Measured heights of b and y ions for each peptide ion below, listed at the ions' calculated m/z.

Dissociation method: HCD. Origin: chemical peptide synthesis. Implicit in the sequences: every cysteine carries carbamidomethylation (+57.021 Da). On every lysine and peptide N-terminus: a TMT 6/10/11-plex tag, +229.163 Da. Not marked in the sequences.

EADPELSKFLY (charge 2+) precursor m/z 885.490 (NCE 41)
359.213  26.0 [b1];
430.250  14.0 [b2];
545.277  100.0 [b3];
642.330  3.0 [b4];
664.877  6.0 [b8 2+];
738.411  3.0 [b9 2+];
771.372  16.0 [b5];
794.953  1.0 [b10 2+];
799.492  4.0 [y4];
884.456  7.0 [b6];
886.524  8.0 [y5];
971.488  4.0 [b7];
999.608  4.0 [y6];
1128.650  1.0 [y7];
1225.703  13.0 [y8]

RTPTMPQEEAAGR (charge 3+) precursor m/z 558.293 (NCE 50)
175.119  100.0 [y1];
193.639  26.0 [b1 2+];
232.140  25.0 [y2];
244.163  10.0 [b2 2+];
303.178  28.0 [y3];
343.213  30.0 [b4 2+];
374.215  77.0 [y4];
386.271  34.0 [b1];
408.734  22.0 [b5 2+];
457.260  18.0 [b6 2+];
487.319  4.0 [b2];
503.257  47.0 [y5];
521.289  23.0 [b7 2+];
584.372  6.0 [b3];
585.811  8.0 [b8 2+];
632.300  40.0 [y6];
685.419  19.0 [b4];
760.358  25.0 [y7];
816.460  19.0 [b5];
857.411  41.0 [y8];
988.452  5.0 [y9];
1186.552  4.0 [y11]

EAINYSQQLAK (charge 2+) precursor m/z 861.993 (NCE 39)
359.213  87.0 [b1];
376.276  53.0 [y1];
430.250  100.0 [b2];
447.313  42.0 [y2];
543.334  45.0 [b3];
560.397  24.0 [y3];
657.377  58.0 [b4];
688.456  13.0 [y4];
816.514  8.0 [y5];
820.440  21.0 [b5];
903.546  13.0 [y6];
907.472  12.0 [b6];
1035.531  9.0 [b7];
1066.609  5.0 [y7];
1163.589  10.0 [b8];
1180.652  6.0 [y8];
1276.673  4.0 [b9];
1293.736  2.0 [y9];
1347.711  2.0 [b10];
1364.774  2.0 [y10]

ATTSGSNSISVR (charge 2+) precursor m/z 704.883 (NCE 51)
175.119  100.0 [y1];
274.187  8.0 [y2];
301.207  36.0 [b1];
361.219  7.0 [y3];
402.255  22.0 [b2];
474.303  5.0 [y4];
503.303  20.0 [b3];
561.336  11.0 [y5];
590.335  14.0 [b4];
647.356  20.0 [b5];
734.388  19.0 [b6];
848.431  15.0 [b7];
935.463  4.0 [b8]